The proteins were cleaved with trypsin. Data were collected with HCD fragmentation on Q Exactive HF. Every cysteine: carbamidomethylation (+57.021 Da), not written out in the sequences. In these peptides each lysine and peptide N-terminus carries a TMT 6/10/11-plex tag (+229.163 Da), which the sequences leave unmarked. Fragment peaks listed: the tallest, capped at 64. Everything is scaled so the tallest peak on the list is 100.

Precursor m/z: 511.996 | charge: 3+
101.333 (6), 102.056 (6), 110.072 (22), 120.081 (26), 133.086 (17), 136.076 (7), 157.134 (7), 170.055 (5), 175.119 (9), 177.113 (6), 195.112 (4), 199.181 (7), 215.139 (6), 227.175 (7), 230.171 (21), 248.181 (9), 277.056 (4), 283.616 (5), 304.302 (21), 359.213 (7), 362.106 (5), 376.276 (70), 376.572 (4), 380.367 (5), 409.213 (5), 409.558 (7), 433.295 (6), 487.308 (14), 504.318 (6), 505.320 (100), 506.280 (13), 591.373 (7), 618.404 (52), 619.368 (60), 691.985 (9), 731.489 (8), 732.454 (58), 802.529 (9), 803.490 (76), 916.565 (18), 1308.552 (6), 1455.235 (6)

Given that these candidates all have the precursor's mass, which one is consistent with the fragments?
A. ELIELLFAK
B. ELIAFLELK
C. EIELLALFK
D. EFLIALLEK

The answer is EFLIALLEK, option D.

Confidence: 99%
Ions assigned: 102.056 is imm. E, 120.081 is imm. F, 199.181 is internal LI-CO, 227.175 is internal LI, 230.171 is cleaved tag, 359.213 is b1, 376.276 is y1, 487.308 is y2-H2O, 505.320 is y2, 506.280 is b2, 591.373 is a3, 618.404 is y3, 619.368 is b3, 731.489 is y4, 732.454 is b4, 802.529 is y5, 803.490 is b5, 916.565 is b6